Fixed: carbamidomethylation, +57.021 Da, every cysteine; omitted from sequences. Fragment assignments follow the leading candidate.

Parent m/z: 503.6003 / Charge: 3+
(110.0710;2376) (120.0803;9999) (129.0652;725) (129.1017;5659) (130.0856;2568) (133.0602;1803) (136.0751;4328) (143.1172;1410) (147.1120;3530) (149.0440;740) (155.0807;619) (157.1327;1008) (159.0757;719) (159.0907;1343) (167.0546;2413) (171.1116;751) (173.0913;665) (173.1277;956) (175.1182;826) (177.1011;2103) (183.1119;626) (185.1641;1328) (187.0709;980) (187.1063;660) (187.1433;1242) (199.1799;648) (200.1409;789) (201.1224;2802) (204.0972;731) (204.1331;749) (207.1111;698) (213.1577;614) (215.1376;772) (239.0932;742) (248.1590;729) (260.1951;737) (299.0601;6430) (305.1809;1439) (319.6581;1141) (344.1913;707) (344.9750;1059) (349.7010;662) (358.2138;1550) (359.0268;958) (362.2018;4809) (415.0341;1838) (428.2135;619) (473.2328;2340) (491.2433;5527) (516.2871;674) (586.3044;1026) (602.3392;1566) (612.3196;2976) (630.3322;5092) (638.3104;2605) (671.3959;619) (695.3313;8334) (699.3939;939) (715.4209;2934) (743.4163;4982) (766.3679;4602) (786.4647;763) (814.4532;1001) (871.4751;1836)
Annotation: 147.1120 is y1 +K, 248.1590 is y2 +T, 305.1809 is y3 +G, 362.2018 is y4 +G, 491.2433 is y5 +E, 638.3104 is y6 +F, 319.6581 is y6++, 695.3313 is y7 +G, 766.3679 is y8 +A, 630.3322 is b5, 743.4163 is b6 +L, 814.4532 is b7 +A, 871.4751 is b8 +G, 129.1017 is y1-H2O, 130.0856 is y1-NH3, 344.1913 is y4-H2O, 173.0913 is y4-NH3++, 473.2328 is y5-H2O, 612.3196 is b5-H2O, 602.3392 is a5, 715.4209 is a6, 129.0652 is int. AG, 159.0757 is int. GT, 187.0709 is int. EG, 187.1063 is int. VS, 187.1433 is int. TL-CO, 215.1376 is int. TL, 120.0803 is immonium F, 159.0907 is immonium W
Top candidate: WRVSTLAGFEGGTK
Chance of being right: 0.99
Modifications: none
Mass error: +0.5 ppm
Share of listed intensity explained: 63%
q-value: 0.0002
Order not shown by the fragments: W1-T5

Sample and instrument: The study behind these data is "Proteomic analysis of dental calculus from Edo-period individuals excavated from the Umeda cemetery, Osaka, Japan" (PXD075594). Conditions of this sample: organism: Homo sapiens; material: dental calculus (archaeological). Digestion: trypsin. Run on Q Exactive Plus, fragmented with HCD.